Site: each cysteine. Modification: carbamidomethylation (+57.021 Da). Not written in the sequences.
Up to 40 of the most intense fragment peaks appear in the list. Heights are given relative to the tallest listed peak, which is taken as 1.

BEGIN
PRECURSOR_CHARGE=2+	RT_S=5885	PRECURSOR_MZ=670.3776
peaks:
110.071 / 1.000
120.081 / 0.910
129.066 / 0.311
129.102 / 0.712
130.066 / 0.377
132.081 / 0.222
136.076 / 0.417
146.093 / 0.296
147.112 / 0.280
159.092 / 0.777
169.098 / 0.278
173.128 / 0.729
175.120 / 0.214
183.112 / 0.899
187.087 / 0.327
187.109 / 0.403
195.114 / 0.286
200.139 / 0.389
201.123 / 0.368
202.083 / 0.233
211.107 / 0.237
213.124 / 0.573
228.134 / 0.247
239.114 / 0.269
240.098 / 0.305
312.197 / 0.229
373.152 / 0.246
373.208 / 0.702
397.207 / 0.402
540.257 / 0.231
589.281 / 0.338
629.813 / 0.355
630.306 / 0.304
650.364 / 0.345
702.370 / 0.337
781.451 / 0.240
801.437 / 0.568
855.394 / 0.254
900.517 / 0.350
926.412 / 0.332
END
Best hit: (+42.01)-LGVQVVITDPEK, medium
Peak identities:
y1-18: 129.102
y3: 373.208
b2: 213.124
y7: 801.437
y8: 900.517
y5: 589.281
y6: 702.370
b2-18: 195.114
y1: 147.112
b3: 312.197

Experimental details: Organism of origin: Mus musculus. Peptides were produced with trypsin as the protease. How were the ions fragmented? By HCD.